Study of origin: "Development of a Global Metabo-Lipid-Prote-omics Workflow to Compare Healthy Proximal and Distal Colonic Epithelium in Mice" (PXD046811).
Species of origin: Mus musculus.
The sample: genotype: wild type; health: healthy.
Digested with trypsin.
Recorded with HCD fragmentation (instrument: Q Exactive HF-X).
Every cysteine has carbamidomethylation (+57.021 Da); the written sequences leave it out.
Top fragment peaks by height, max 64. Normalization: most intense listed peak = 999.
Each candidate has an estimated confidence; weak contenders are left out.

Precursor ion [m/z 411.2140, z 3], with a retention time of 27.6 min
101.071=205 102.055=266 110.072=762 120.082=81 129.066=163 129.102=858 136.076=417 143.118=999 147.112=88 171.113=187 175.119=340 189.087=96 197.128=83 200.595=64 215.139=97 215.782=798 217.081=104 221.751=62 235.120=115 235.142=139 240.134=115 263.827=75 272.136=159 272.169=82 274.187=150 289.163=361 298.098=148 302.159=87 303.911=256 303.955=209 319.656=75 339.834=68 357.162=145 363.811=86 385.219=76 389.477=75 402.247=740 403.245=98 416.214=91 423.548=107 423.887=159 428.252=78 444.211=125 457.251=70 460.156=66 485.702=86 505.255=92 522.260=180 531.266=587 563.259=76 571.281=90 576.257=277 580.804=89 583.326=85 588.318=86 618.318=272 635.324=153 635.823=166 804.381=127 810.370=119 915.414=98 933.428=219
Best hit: AVKEGESELNR
Est. probability: 0.99
Other possibilities: -
Modified residues: none
Elemental formula: C50H86N16O20
Error: -0.2 ppm
Cleavages seen: 8 of 10
Species: Mus musculus
Peaks accounted for: y1 (175.119) | y2 (289.163) | y3 (402.247) | y5 (618.318) | y7 (804.381) | y8 (933.428) | y9++ (531.266) | y10++ (580.804) | b2 (171.113) | b4 (428.252) | y2-NH3 (272.136) | y3-NH3 (385.219) | y8-H2O (915.414) | y9-H2O++ (522.260) | a2 (143.118) | internal-KEGE (444.211) | imm. E (102.055)